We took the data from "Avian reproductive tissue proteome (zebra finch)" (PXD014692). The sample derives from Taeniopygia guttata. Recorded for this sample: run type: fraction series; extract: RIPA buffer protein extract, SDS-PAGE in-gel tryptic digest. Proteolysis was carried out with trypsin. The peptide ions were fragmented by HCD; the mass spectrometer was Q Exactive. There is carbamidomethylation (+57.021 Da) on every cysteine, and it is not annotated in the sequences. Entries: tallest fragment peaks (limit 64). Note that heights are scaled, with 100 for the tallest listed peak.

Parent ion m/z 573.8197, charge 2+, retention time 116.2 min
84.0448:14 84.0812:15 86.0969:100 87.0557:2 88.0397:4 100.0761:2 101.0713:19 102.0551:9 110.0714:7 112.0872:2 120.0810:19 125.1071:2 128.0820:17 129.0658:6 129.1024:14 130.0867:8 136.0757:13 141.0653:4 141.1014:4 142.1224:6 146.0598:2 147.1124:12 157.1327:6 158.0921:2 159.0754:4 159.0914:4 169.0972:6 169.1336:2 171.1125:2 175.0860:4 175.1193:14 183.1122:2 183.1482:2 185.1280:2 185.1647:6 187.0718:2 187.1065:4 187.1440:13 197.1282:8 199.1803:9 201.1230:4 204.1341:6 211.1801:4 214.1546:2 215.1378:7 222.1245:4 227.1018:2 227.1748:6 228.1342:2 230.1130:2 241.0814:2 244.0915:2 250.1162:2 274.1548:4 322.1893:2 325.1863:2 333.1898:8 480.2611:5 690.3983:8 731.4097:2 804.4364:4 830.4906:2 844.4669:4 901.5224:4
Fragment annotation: 84.04 = immonium Q-NH3 | 84.08 = immonium K-NH3 | 86.10 = immonium L/I | 87.06 = immonium N | 101.07 = immonium Q | 120.08 = immonium F | 129.10 = y1-H2O | 130.09 = y1-NH3 | 147.11 = y1 | 159.09 = immonium W | 187.14 = a2 | 197.13 = b2-H2O | 215.14 = b2 | 230.11 = internal TQ | 325.19 = b3-H2O | 333.19 = y2 | 480.26 = y3 | 690.40 = y5 | 804.44 = y6
Putative peptide: LTQNPLFWK
P(correct): 0.99
Other contenders: none close
Modified residues: none; Monoisotopic mass: 1145.6233 Da; Bond coverage: 6 of 8; Source protein: Protein Hikeshi (HIKESHI, A0A674HGX7); Organism: Taeniopygia guttata; Measured neutral mass: 1145.625 Da